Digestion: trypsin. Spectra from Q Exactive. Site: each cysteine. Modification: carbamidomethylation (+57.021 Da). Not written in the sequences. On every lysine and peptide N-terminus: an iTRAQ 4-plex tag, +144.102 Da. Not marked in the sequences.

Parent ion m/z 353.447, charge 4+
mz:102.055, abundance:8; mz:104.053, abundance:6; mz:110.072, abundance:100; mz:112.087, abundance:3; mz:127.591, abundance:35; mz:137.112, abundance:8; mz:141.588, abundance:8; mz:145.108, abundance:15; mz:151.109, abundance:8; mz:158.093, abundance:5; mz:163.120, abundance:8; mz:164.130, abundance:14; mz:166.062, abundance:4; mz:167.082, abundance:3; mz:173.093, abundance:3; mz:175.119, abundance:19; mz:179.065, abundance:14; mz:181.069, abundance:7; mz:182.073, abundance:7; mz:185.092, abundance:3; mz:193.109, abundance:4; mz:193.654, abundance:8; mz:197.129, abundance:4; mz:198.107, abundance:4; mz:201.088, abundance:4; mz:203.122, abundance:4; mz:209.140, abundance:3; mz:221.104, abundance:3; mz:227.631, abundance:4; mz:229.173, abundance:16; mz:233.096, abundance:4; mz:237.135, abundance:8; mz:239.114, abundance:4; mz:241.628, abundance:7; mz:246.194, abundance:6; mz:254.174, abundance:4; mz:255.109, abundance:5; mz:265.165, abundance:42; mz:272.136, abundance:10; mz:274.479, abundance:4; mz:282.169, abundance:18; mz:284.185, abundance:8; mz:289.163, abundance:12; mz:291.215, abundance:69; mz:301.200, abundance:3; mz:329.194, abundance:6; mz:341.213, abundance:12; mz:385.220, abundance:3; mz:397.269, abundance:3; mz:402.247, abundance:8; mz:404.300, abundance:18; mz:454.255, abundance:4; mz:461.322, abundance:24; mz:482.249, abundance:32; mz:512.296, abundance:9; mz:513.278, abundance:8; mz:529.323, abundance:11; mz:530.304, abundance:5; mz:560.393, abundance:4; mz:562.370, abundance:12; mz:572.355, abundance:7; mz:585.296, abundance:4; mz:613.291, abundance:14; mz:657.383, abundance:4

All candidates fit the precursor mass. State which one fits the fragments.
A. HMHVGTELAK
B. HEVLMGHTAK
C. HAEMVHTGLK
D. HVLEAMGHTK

Answer: C, HAEMVHTGLK. Matches among the b and y ions: 3 for A, 5 for B, 9 for C and 5 for D.

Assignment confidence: secure
Peaks accounted for: {"immonium E": 102.06, "immonium M": 104.05, "immonium H": 110.07, "b1++": 141.59, "intact tag": 145.11, "internal-AE-CO": 173.09, "internal-AE": 201.09, "internal-VH-CO": 209.14, "internal-HT-H2O": 221.10, "internal-VH": 237.14, "internal-HT": 239.11, "b3++": 241.63, "a1": 254.17, "b1": 282.17, "y1": 291.22, "y5-H2O++": 341.21, "y2": 404.30, "a3": 454.26, "y3": 461.32, "b3": 482.25, "y4": 562.37, "a4": 585.30, "b4": 613.29}